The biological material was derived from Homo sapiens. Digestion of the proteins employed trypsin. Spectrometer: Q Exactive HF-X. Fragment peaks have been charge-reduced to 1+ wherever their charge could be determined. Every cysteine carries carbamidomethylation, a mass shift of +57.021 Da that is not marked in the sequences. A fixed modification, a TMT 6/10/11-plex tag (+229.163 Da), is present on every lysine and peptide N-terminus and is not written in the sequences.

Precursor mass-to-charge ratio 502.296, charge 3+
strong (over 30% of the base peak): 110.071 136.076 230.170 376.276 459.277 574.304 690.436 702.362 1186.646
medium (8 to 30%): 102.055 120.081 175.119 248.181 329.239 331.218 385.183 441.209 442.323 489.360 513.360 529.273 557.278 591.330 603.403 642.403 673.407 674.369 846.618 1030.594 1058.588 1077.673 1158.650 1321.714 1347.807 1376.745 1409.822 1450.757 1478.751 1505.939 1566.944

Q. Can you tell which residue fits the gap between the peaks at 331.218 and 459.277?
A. A gap of 128.059 fits glutamine (Q), residue mass 128.059.

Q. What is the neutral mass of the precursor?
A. 1503.866 Da, obtained as 3 × (m/z − 1.00728).

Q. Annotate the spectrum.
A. y1 at 376.276 | y2 at 489.360 | y3 at 603.403 | y4 at 690.436 | b1 at 331.218 | b2 at 459.277 | b3 at 574.304 | b4 at 702.362 | y4-NH3 at 673.407 | b3-NH3 at 557.278 | a4 at 674.369 | tag ion at 230.170

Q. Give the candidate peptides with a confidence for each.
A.
1. TQDQISNIK | 99%

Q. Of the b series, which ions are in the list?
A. b1, b2, b3 and b4.

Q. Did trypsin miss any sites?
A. The peptide contains none.

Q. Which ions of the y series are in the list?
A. y1, y2, y3 and y4.